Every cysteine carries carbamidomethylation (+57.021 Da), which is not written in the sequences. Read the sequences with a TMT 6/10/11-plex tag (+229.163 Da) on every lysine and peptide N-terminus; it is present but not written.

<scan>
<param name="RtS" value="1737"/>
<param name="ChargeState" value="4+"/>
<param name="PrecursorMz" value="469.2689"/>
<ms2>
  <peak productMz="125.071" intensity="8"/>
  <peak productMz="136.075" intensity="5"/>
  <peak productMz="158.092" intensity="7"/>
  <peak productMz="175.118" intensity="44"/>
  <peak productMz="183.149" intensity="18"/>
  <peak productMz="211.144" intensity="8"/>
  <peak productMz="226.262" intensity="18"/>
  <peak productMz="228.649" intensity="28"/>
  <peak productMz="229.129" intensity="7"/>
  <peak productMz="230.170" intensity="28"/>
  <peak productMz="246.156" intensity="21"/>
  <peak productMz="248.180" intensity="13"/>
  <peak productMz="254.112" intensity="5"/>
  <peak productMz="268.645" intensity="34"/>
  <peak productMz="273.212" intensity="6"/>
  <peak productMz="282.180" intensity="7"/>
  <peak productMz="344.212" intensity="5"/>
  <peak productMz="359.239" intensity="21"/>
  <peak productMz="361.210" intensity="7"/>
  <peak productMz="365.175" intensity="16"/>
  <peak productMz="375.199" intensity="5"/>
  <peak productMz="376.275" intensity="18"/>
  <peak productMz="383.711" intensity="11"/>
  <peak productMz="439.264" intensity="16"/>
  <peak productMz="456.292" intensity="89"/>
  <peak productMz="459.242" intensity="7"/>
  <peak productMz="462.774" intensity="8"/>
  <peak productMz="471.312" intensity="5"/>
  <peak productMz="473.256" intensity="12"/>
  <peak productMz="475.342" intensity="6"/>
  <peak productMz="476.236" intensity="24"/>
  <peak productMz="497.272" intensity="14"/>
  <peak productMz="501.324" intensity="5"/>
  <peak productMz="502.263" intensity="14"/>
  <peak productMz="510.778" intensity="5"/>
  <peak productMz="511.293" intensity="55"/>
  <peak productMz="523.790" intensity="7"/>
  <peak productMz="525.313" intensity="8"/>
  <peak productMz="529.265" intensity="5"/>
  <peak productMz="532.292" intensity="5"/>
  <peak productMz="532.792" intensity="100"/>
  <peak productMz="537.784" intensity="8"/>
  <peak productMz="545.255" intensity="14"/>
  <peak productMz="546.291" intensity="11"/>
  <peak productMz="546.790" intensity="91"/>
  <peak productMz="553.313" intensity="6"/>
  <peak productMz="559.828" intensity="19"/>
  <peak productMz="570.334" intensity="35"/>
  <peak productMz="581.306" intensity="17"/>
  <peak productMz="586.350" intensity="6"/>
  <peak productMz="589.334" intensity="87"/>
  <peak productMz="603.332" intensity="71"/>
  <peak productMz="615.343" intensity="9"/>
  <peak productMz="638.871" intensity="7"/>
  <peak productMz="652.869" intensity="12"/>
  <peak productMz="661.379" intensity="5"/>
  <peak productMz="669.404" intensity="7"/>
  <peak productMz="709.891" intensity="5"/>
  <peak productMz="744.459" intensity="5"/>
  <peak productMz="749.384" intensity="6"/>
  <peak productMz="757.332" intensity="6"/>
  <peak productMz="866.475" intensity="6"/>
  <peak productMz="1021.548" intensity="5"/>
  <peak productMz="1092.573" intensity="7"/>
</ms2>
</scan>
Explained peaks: y1 +R 175.118; y2 +A 246.156; y3 +L 359.239; y4 +P 456.292; y4^2 228.649; y5 +N 570.334; y6 +V 669.404; b1 +N 344.212; b2 +E 473.256; b4^2 +HR 383.711; b8 1092.573; b8^2 546.790; b9^2 +L 603.332; b10^2 +V 652.869; b11^2 +N 709.891; y1-NH3 158.092; y2-NH3 229.129; y4-NH3 439.264; y5-NH3 553.313; b4-NH3 749.384; b4-NH3^2 375.199; b6-NH3^2 459.242; b7-H2O^2 502.263; b8-H2O^2 537.784; int(PL-CO) 183.149; int(PL) 211.144; int(PLA) 282.180; whole tag 230.170
Plausible peptides:
- NEHRPASALVNPLAR (99%)
Chemical formula: C78[13C]4H137N26[15N]O23 | Mass error: -1.1 ppm | Explained intensity: 51% | Bond coverage: 10 of 14 | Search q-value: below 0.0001 | Source protein: Protein transport protein Sec16A (SEC16A, O15027) | Location: 325-339

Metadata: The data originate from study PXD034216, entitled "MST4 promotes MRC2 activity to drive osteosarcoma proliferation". The sample analysed here came from Homo sapiens. Sample details: strain: SaOS-2; material: osteosarcoma cells; tmt mix: MST4 overexpression and empty vector control, three replicates each. Enzymatic digestion was performed using trypsin. The instrument in this experiment was Orbitrap Fusion; ions were fragmented by HCD.